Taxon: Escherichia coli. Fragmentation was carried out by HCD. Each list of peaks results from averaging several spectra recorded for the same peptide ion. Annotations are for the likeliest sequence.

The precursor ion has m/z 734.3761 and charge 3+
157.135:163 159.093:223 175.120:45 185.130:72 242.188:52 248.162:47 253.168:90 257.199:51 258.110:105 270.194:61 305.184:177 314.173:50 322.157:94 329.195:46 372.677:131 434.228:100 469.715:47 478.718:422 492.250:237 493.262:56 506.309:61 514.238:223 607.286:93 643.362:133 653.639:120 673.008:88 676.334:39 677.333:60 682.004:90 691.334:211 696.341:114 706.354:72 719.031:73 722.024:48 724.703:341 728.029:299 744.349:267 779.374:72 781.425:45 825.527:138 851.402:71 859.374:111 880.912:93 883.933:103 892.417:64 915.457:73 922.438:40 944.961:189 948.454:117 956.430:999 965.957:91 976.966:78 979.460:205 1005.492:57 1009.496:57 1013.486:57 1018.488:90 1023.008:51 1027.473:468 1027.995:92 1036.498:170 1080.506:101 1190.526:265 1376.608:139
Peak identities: y1 = 175.120; y3 = 329.195; y5 = 607.286; y6 = 744.349; y6^2+ = 372.677; y7 = 859.374; y8 = 956.430; y8^2+ = 478.718; y9 = 1027.473; y9^2+ = 514.238; y10 = 1190.526; y11 = 1376.608; y15^2+ = 880.912; y16^2+ = 944.961; y17^3+ = 673.008; b2 = 185.130; b8 = 825.527; b9^2+ = 506.309; y8-H2O^2+ = 469.715; b18-NH3^2+ = 1005.492; a2 = 157.135; LK internal = 242.188; KK internal = 257.199; immonium W = 159.093
Top hit: ALKKGEVVWYAPDHDYGPR (0.99)
Chemical formula: C102H149N27O28; Calculated monoisotopic mass: 2200.1065 Da; Matched intensity: 51%; From protein: Lipid A biosynthesis lauroyltransferase (lpxL, P0ACV0); Organism: Escherichia coli